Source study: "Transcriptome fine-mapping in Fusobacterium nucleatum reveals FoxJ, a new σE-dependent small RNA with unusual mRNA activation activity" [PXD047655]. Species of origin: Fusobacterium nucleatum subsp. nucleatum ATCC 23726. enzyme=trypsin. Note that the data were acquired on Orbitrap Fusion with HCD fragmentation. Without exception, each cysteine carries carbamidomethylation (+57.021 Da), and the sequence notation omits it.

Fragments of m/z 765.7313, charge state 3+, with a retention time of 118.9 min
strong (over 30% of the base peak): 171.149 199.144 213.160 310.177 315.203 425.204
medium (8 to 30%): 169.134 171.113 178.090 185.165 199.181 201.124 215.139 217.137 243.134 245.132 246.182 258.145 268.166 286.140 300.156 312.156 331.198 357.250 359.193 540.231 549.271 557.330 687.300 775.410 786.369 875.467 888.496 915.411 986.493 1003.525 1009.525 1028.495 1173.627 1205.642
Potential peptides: {"VVTSGIITDNPGLLEVFDN[+0.9840]YK": "90%"}
Formula: C104H163N23O35
Precursor error: +1.7 ppm
Matched intensity: 42%
Measured neutral mass: 2294.172 Da
Residues whose order the peaks leave open: T3-I6, I7-L13, Y20-K21
Explained peaks: 310.18 y2, 425.20 y3, 540.23 y4, 687.30 y5, 786.37 y6, 915.41 y7, 1028.50 y8, 199.14 b2, 557.33 b6, 171.15 a2, 258.15 internal-SGI, 268.17 internal-PGL, 359.19 internal-TSGI